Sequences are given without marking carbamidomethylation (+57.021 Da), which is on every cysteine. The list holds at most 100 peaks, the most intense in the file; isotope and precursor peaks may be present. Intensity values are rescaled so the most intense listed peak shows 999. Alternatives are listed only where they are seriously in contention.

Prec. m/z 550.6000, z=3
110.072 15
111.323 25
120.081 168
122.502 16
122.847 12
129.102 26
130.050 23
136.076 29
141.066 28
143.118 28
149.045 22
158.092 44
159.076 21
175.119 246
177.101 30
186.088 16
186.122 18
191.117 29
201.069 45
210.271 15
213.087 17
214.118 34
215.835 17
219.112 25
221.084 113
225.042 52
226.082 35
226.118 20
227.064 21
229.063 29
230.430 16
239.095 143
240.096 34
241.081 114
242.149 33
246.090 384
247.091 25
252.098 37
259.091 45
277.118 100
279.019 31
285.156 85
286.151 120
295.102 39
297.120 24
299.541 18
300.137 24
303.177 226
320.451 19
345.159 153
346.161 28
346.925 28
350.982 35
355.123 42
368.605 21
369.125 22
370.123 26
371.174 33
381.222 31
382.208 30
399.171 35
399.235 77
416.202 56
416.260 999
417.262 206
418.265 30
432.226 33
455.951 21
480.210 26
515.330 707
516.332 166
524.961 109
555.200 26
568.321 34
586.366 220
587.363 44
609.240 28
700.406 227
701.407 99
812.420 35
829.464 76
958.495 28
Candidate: MNVAFEEQ[Deamidated]NAVLQR (0.95)
Elemental formula: C70H112N20O24S; Calculated monoisotopic mass: 1648.7879 Da; Mass error: -5.9 ppm; Share of listed intensity explained: 74%; Cleavages seen: 9 of 13; Protein: SWI/SNF-related matrix-associated actin-dependent regulator of chromatin subfamily E member 1-related (HMG20B, Q9P0W2); Location: 209-222; Protein's organism: Homo sapiens; Neutral mass: 1648.778 Da; Stretches of unproven order: M1-N2, A4-E6, E7-Q8
Peak annotations: 416.26 y3, 515.33 y4, 246.09 b2, 175.12 y1, 700.41 y6, 303.18 y2, 586.37 y5, 417.26 y3 isotope, 120.08 Imm-F, 516.33 y4 isotope, 345.16 b3, 286.15 y2-NH3, 241.08 EE-H2O internal, 277.12 FE internal, 701.41 y6 isotope, 285.16 NVA internal, 399.24 y3-NH3, 259.09 EE internal, 158.09 y1-NH3, 399.17 b4-NH3, 812.42 y7-NH3, 214.12 NV internal, 432.23 NVAF internal, 242.15 LQ internal, 418.27 y3 2nd isotope, 229.06 b2-NH3, 191.12 AF-CO internal, 346.16 b3 isotope, 958.50 y8, 219.11 AF internal, 247.09 b2 isotope, 186.12 NV-CO internal, 186.09 NA internal

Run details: Sample origin: Homo sapiens. For digestion, trypsin was used. The fragments were produced by HCD.